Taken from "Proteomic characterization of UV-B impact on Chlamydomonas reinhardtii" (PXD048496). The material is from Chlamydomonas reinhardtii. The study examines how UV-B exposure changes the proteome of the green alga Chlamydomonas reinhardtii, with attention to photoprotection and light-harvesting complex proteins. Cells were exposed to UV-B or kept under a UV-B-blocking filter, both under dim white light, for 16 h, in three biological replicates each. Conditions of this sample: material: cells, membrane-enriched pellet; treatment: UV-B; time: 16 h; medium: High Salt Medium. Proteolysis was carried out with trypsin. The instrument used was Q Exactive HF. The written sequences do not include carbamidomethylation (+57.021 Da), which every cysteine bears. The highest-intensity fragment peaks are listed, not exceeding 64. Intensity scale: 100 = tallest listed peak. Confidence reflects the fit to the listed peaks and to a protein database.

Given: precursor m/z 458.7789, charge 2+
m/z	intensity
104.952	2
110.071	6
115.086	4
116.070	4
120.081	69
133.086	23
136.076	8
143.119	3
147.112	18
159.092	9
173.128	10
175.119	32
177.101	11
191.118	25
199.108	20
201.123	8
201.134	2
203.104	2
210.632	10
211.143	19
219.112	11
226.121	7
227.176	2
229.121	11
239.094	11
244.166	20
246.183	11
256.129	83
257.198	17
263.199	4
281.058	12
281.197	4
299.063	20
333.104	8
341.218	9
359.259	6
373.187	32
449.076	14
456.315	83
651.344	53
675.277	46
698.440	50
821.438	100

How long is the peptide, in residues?
Length: 8 residues.

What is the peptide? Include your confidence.
1. FALEPLVK - almost certain

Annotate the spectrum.
120.081 -> immonium F | 147.112 -> y1 | 191.118 -> a2 | 219.112 -> b2 | 246.183 -> y2 | 359.259 -> y3 | 456.315 -> y4 | 698.440 -> y6